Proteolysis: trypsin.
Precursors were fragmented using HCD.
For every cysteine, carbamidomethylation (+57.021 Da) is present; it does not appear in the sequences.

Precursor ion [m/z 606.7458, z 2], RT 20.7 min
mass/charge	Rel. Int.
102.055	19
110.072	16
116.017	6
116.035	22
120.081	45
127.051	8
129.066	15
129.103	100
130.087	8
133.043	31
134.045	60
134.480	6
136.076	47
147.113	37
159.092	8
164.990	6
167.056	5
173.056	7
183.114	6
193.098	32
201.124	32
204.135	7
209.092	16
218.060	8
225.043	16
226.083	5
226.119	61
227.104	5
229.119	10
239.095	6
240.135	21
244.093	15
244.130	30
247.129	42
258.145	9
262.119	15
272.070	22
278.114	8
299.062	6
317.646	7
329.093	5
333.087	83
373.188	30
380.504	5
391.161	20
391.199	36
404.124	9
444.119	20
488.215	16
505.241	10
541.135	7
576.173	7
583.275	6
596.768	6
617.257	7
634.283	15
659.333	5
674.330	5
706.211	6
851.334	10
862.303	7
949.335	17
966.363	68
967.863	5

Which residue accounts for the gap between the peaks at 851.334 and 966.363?
The two peaks differ by 115.029; this matches aspartate (D), residue mass 115.027.

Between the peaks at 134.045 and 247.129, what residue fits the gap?
Spacing 113.084 -> leucine or isoleucine (L/I), residue mass 113.084.

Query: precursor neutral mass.
Taking the proton mass 1.00728 off the m/z and then multiplying by 2 gives 1211.477 Da.

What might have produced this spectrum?
1) DKFNECGDLD	99%

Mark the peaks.
102.06  imm E
116.04  y1-H2O
120.08  imm F
133.04  imm C(cam)
134.05  y1
226.12  b2-H2O
227.10  b2-NH3
229.12  y2-H2O
244.13  b2
247.13  y2
317.65  b5^2
333.09  int(CGD)
373.19  b3-H2O
391.16  int(FNE)
391.20  b3
404.12  int(NEC)
488.22  b4-NH3
505.24  b4
617.26  b5-NH3
634.28  b5
851.33  b7
949.34  b8-NH3
966.36  b8

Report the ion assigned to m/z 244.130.
The peak at m/z 244.130 is assigned to b2, which represents the first 2 residues (DK), charge 1+.

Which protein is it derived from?
Heterogeneous nuclear ribonucleoprotein M (Hnrnpm, B8JK32), residues 670 to 679.

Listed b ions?
b2, b3, b4, b5, b7 and b8.